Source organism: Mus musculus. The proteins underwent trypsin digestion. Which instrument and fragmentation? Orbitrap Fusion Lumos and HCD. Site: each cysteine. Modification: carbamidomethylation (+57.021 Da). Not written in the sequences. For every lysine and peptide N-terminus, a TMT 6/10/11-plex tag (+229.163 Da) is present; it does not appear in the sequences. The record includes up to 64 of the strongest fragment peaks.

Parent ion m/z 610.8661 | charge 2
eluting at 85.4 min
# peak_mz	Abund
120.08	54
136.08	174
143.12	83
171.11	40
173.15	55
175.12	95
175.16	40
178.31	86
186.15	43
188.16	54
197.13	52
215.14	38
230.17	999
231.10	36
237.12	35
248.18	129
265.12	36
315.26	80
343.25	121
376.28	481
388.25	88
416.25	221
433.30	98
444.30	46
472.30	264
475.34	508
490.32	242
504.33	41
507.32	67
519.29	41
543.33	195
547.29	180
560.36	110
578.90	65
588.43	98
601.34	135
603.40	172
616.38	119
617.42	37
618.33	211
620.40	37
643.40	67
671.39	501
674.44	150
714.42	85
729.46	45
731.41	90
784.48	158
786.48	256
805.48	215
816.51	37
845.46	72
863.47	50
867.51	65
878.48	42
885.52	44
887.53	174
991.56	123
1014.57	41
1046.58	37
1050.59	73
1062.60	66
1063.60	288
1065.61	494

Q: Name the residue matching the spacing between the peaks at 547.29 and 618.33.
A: The step is 71.04; alanine (A) has residue mass 71.04 and matches it.

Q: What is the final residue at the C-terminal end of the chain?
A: K, that is, lysine.

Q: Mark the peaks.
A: 230.17 -> tag ion | 376.28 -> y1 | 388.25 -> a1 | 416.25 -> b1 | 433.30 -> y2 | 490.32 -> y3 | 519.29 -> a2 | 547.29 -> b2 | 603.40 -> y4 | 618.33 -> b3 | 674.44 -> y5 | 731.41 -> b4 | 805.48 -> y6 | 845.46 -> b6

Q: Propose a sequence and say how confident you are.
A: WMALGGK, 99%

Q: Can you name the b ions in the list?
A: b1, b2, b3, b4 and b6.

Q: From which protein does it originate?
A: Villin-1 (Vil1, Q62468), residues 595 to 601.

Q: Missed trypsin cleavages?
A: Zero.